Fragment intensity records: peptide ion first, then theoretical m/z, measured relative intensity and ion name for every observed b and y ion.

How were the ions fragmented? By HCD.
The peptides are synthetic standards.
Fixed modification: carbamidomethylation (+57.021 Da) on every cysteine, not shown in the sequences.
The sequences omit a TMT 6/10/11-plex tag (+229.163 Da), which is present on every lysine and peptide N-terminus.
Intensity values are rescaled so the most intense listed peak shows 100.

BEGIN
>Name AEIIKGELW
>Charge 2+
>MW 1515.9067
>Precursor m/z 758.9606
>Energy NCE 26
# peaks
	(205.097 2) <y1>
	(301.207 12) <b1>
	(318.181 2) <y2>
	(430.250 18) <b2>
	(431.255 2) <y5²⁺>
	(507.342 22) <b5²⁺>
	(535.852 5) <b6²⁺>
	(543.334 12) <b3>
	(544.339 3) <y7²⁺>
	(600.374 68) <b7²⁺>
	(656.418 14) <b4>
	(656.916 100) <b8²⁺>
	(861.503 10) <y5>
	(974.587 7) <y6>
	(1013.676 1) <b5>
	(1087.671 8) <y7>
	(1199.740 2) <b7>
	(1216.714 6) <y8>
END

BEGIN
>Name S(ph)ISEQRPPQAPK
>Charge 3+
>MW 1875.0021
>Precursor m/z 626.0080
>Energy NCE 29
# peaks
	(237.168 2) <y2²⁺>
	(376.276 14) <y1>
	(385.242 4) <y5²⁺>
	(397.169 33) <b1>
	(433.768 62) <y6²⁺>
	(473.328 32) <y2>
	(505.747 49) <b6²⁺>
	(511.819 10) <y7²⁺>
	(544.366 12) <y3>
	(575.848 100) <y8²⁺>
	(597.285 6) <b3>
	(640.370 14) <y9²⁺>
	(666.829 3) <b9²⁺>
	(683.886 38) <y10²⁺>
	(702.348 4) <b10²⁺>
	(726.327 16) <b4>
	(740.428 46) <y11²⁺>
	(769.477 7) <y5>
	(866.530 29) <y6>
END

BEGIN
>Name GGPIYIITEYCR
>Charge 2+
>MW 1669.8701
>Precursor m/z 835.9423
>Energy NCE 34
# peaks
	(175.119 56) <y1>
	(287.192 43) <b1>
	(335.150 10) <y2>
	(344.213 56) <b2>
	(441.266 9) <b3>
	(498.213 67) <y3>
	(554.350 60) <b4>
	(627.255 8) <y4>
	(717.413 100) <b5>
	(728.303 26) <y5>
	(830.497 94) <b6>
	(841.387 31) <y6>
	(943.581 42) <b7>
	(954.471 27) <y7>
	(1044.629 14) <b8>
	(1117.535 24) <y8>
	(1173.672 26) <b9>
	(1230.619 3) <y9>
	(1327.672 14) <y10>
	(1336.735 6) <b10>
	(1384.693 11) <y11>
	(1496.766 6) <b11>
END

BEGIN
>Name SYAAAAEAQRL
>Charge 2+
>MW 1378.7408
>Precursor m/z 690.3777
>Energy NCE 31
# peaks
	(132.102 2) <y1>
	(288.203 10) <y2>
	(317.202 69) <b1>
	(416.262 6) <y3>
	(480.266 42) <b2>
	(487.299 98) <y4>
	(551.303 42) <b3>
	(616.341 13) <y5>
	(622.340 50) <b4>
	(624.830 100) <b10²⁺>
	(687.378 24) <y6>
	(693.377 65) <b5>
	(758.416 27) <y7>
	(764.414 45) <b6>
	(829.453 30) <y8>
	(893.457 72) <b7>
	(900.490 30) <y9>
	(964.494 22) <b8>
	(1063.553 29) <y10>
	(1092.552 8) <b9>
END

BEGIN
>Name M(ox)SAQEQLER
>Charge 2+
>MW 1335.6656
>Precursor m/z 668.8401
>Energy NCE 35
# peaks
	(175.119 100) <y1>
	(304.162 5) <y2>
	(377.206 13) <b1>
	(417.246 4) <y3>
	(464.238 3) <b2>
	(535.275 5) <b3>
	(545.304 18) <y4>
	(663.333 4) <b4>
	(674.347 2) <y5>
	(792.376 3) <b5>
	(802.405 1) <y6>
	(873.442 5) <y7>
END

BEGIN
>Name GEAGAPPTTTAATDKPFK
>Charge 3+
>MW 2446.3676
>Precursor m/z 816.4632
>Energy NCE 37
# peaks
	(287.192 6) <b1>
	(376.276 21) <y1>
	(416.234 22) <b2>
	(487.271 12) <b3>
	(489.331 85) <y4²⁺>
	(523.344 4) <y2>
	(544.293 33) <b4>
	(546.845 4) <y5²⁺>
	(597.368 7) <y6²⁺>
	(615.330 100) <b5>
	(620.397 46) <y3>
	(632.887 7) <y7²⁺>
	(668.405 6) <y8²⁺>
	(712.383 6) <b6>
	(718.929 4) <y9²⁺>
	(769.453 4) <y10²⁺>
	(819.977 1) <y11²⁺>
	(868.503 7) <y12²⁺>
	(910.483 3) <b8>
	(914.496 8) <b15²⁺>
	(917.030 31) <y13²⁺>
	(952.548 1) <y14²⁺>
	(977.655 12) <y4>
	(981.059 2) <y15²⁺>
	(1011.531 2) <b9>
	(1016.578 1) <y16²⁺>
	(1036.557 2) <b17²⁺>
	(1092.682 4) <y5>
	(1183.616 1) <b11>
	(1193.729 4) <y6>
	(1264.767 4) <y7>
	(1335.804 2) <y8>
	(1436.851 2) <y9>
	(1470.727 5) <b14>
END

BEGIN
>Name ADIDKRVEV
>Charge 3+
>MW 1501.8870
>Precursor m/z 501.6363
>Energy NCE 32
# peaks
	(416.234 13) <b2>
	(430.282 63) <y5²⁺>
	(501.305 48) <b5²⁺>
	(502.298 100) <y4>
	(529.318 2) <b3>
	(544.337 14) <y7²⁺>
	(644.345 24) <b4>
END